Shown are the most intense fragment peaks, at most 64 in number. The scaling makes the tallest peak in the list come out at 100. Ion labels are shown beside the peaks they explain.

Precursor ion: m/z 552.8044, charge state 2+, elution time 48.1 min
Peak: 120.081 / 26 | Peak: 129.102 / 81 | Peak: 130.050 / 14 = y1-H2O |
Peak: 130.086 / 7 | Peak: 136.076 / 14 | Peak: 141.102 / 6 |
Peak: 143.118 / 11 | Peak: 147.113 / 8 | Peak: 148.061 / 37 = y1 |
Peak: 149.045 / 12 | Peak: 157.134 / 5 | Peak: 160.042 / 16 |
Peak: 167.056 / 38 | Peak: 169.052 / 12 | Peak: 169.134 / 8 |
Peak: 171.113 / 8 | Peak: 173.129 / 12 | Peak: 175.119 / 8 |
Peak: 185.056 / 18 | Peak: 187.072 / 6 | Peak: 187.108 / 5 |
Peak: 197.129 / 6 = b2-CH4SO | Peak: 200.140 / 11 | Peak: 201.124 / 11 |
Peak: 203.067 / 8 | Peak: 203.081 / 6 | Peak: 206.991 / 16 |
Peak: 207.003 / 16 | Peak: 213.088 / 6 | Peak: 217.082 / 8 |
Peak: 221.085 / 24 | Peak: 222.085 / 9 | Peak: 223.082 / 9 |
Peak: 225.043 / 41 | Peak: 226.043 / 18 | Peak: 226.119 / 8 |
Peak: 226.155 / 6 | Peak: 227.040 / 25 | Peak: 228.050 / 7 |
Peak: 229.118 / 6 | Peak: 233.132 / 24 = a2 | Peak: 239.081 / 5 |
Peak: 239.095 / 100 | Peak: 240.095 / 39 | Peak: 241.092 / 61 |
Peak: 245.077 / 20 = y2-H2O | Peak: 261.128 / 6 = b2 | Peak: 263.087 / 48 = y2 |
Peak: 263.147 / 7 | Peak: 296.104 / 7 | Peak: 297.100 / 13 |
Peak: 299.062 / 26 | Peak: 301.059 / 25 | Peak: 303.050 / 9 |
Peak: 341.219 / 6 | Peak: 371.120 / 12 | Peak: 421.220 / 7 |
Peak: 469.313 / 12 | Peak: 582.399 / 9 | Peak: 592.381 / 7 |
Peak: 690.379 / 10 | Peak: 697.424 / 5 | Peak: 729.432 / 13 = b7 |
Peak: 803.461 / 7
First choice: M[+15.9949]IKLGLGIDE
Estimated confidence: medium, 70%
Neutral mass: 1103.594 Da

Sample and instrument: The sample was sourced from Homo sapiens. The sample: material: organoid conditioned medium; treatment: forskolin; dose: 10 µM; time: 24 h secretion after 5 days differentiation; extract: 10 kDa filtrate, endogenous peptides. Enzyme used for proteolysis: trypsin. Mass spectrometer Q Exactive HF, fragmentation HCD.